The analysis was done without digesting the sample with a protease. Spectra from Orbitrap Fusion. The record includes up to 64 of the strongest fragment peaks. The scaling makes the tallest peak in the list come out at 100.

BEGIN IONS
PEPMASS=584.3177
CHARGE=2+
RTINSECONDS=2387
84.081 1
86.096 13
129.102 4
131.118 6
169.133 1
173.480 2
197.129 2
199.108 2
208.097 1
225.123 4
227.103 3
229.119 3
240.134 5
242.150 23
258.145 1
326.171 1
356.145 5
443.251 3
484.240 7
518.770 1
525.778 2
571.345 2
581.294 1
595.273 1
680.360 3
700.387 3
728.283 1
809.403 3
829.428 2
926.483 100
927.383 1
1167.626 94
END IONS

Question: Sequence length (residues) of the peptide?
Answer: Length: 10 residues.

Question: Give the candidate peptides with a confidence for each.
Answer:
1) IQPEEKPVEV [confident]

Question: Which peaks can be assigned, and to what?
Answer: y4 443.251, y5 571.345, y6 700.387, y7 829.428, y8 926.483, b2 242.150, b9^2 525.778, y2-18 229.119, y9-18^2 518.770, b2-17 225.123, precursor 1167.626, int. PV-28 169.133, int. PV 197.129, int. PE-28 199.108, int. PE 227.103, int. EK-18 240.134, int. EK 258.145, int. PVE 326.171, int. PEE 356.145, int. PEEK 484.240, int. PEEKP 581.294, int. PEEKPV 680.360, imm K-17 84.081, imm L/I 86.096